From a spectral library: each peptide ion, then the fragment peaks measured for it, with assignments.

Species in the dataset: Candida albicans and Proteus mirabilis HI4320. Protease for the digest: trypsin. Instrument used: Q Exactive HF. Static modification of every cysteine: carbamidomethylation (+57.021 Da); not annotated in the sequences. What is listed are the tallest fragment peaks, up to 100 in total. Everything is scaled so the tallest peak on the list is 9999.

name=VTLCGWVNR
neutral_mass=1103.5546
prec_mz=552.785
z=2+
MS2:
120.081|9052
122.071|1130
128.107|3862
129.102|4174
130.086|3574
131.118|1889
133.042|1788 = immonium C(cam)
136.075|864
136.914|451
138.091|973
147.113|5136
150.067|452
155.118|854
157.134|727
158.091|544 = y1-NH3
159.091|1428 = immonium W
159.111|410
167.092|1324
169.133|1398
173.128|5893 = a2
175.119|4379 = y1
178.061|1496
183.112|4504 = b2-H2O
183.148|727
187.144|5205
195.088|4926
197.128|1498
201.123|3606 = b2
203.066|465
215.138|1438
217.135|740
218.058|814
219.148|1981
225.098|606
239.112|828
240.135|554
244.107|1649
246.126|622
246.181|1041
247.138|405
260.195|1498
272.134|2499 = y2-NH3
274.121|980
276.134|460
277.462|410
284.125|539
284.159|885
289.161|1755 = y2
296.196|2009 = b3-H2O
324.146|512
331.144|904 = int(LCG)
342.151|436
347.229|917
350.144|765
354.176|456
371.201|699 = y3-NH3
373.184|707
376.142|854
388.229|2771 = y3
399.186|1255
404.139|2693 = int(CGW)
411.219|521
470.255|725
471.249|455
488.272|644
498.253|688
503.207|611 = int(CGWV)
547.340|530
572.359|620
574.309|1965 = y4
575.303|478
599.353|615
600.352|1456
601.360|2272
614.307|571 = y5-NH3
631.222|732
631.329|9735 = y5
662.367|668
685.438|444
686.443|644
687.450|752
700.335|564
713.434|1012
714.432|1526
715.440|1577
763.406|1410
774.331|1062 = y6-NH3
791.359|9999 = y6
814.466|680
815.488|1492
816.485|1792
842.476|1052
843.479|2968
844.482|3430
845.496|866
904.446|5209 = y7
929.571|767
957.560|687
961.447|427
1005.488|1993 = y8
Assignment confidence: near certain, 99%

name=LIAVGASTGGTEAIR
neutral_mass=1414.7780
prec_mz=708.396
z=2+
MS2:
120.081|660
129.103|483 = int(VG-CO)
136.075|562
143.118|2497 = int(AV-CO)
147.113|603
152.056|389
157.098|533 = int(VG)
158.092|369 = y1-NH3
169.133|281
171.113|952 = int(AV)
175.119|2452 = y1
180.102|466
185.129|694 = int(IA)
185.165|365
197.130|311
199.159|453
199.180|9511 = a2
201.123|235
213.161|356
215.138|255
216.112|828
227.175|9999 = b2
228.135|1599 = int(AVG)
242.150|363
271.175|470 = y2-NH3
282.180|257
284.195|318 = int(IAV)
288.202|425 = y2
298.213|5087 = b3
299.171|621 = int(AVGA)
313.187|748
341.221|581 = int(IAVG)
355.234|481
359.241|1237 = y3
367.235|284
423.646|263
488.281|272 = y4
589.331|273 = y5
646.353|807 = y6
686.346|486 = y7-NH3
703.373|2605 = y7
804.421|1778 = y8
806.375|378
807.391|416
891.452|3637 = y9
962.490|1545 = y10
963.508|600
964.630|301
1001.499|446 = y11-H2O
1002.492|448 = y11-NH3
1019.509|7924 = y11
1118.577|1849 = y12
1189.612|2500 = y13
Assignment confidence: near certain, 99%

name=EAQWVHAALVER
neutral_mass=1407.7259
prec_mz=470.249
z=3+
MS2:
120.081|6874
128.398|823
129.067|898
129.103|2688
130.066|1653
130.086|1401
132.081|940
133.156|702
136.076|1248
147.113|1535
155.082|8324
158.093|1343 = y1-NH3
159.092|2805 = immonium W
165.069|1858
166.061|1384
173.092|1809 = a2
175.119|7919 = y1
183.076|4253 = b2-H2O
185.127|912
190.538|806
200.104|2295
201.123|886
209.104|3213
216.227|1966
220.108|783
233.164|1420
237.135|2856
241.134|1242
248.117|786
258.160|1495
260.198|1060
266.124|951
270.124|1289
272.173|2401
280.140|1194 = int(HAA)
287.135|1106 = y2-NH3
308.174|1182 = int(VHA)
311.133|1457 = b3-H2O
312.190|974
398.224|785 = y7^2
398.848|745
400.268|1814
403.231|2174 = y3
513.354|2798
516.317|1871 = y4
534.253|893
587.351|6152 = y5
605.279|1097
658.387|9999 = y6
660.413|2903
716.964|920
795.448|4599 = y7
1219.061|928
1449.083|918
Assignment confidence: near certain, 99%

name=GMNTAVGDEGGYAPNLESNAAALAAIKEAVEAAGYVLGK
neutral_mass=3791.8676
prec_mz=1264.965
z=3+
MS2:
129.103|4985 = y1-H2O
130.065|2234
136.075|5644 = immonium Y
147.112|2494 = y1
159.092|2312
161.074|2041 = a2
169.133|2524
173.092|1849 = int(TA)
175.119|2541
183.149|2888
186.124|1628 = y2-H2O
189.069|2334 = b2
197.129|2478
198.087|4209 = int(NT-H2O)
204.134|7724 = y2
211.144|2842
212.103|6303 = int(PN)
216.098|7592 = int(NT)
228.134|1935 = int(NL)
246.090|1488 = int(MN)
250.119|2697
269.124|1987 = int(NTA-H2O)
270.107|1489
278.114|5908 = int(GGY)
283.140|1533 = int(APN)
287.134|3789 = int(NTA)
288.202|2641
303.111|3154 = b3
317.217|8842 = y3
320.159|1915 = int(GYV)
325.149|1675
325.186|5429 = int(PNL)
327.130|2369
329.128|2374
335.134|4702
344.156|1911 = int(SNAA)
361.150|2086
363.202|1925
382.173|2053
386.148|3547 = b4-H2O
398.239|1774
404.157|4970 = b4
412.163|3833
416.286|7201 = y4
426.192|1677
429.193|1850
430.176|2790
434.202|2265
440.161|2007
443.225|1907
447.201|1589 = a5
454.231|6567 = int(PNLE)
457.186|9999 = b5-H2O
458.177|3506 = b5-NH3
460.178|1889
475.196|5991 = b5
511.235|1870
525.265|1581
541.263|2302 = int(PNLES)
556.254|4345 = b6-H2O
557.230|3632 = b6-NH3
558.246|1545
574.265|3061 = b6
579.347|1875 = y5
632.236|1850
636.372|7519 = y6
650.239|3027
657.303|2585
691.308|1499
707.411|4646 = y7
709.313|1521
726.343|3513
749.306|1655
756.371|3093
778.444|5048 = y8
780.352|2666
797.373|2654
851.387|1903
868.409|2236
907.493|3984 = y9
908.485|2076
1006.548|2688 = y10
1018.519|1493
1052.532|1968
1077.598|3816 = y11
1080.577|2707
1186.539|1556
1206.640|1553 = y12
1207.636|1949 = y12 13C
1285.680|1869 = y26^2
1286.197|3559
1334.729|3366 = y13
1447.804|1836 = y14
1448.811|2090 = y14 13C
1518.842|2531 = y15
1589.880|3444 = y16
1702.957|1821 = y17
1773.989|2057 = y18
1846.037|1708
2118.141|1553
Assignment confidence: near certain, 99%